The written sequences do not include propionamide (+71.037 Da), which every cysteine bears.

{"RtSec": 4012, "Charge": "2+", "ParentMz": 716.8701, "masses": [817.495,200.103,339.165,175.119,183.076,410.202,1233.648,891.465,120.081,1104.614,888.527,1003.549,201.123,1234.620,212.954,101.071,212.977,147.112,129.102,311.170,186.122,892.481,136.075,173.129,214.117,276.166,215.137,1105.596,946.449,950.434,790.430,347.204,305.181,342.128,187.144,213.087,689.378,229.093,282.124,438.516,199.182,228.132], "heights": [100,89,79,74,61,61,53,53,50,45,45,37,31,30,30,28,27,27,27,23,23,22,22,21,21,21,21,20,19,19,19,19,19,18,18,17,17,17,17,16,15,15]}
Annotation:
101.071: imm. Q
120.081: imm. F
175.119: y(1)
183.076: b(2)-NH3
200.103: b(2)
276.166: y(2)
347.204: y(3)
817.495: y(7)
888.527: y(8)
1003.549: y(9)
1104.614: y(10)
1233.648: y(11)
Call: AQETDAPLFLATR (prob. 0.90)
Mods: none; Mass error: -7.1 ppm; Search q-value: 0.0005; Source protein: Exportin-4 (XPO4, F1MVW4); Location: 1040-1052; Taxon: Bos taurus; Order taken from the database: A1-Q2, P7-L10

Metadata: The specimen is from Bos taurus. Proteins were cut into peptides with trypsin. MS used: Q Exactive HF.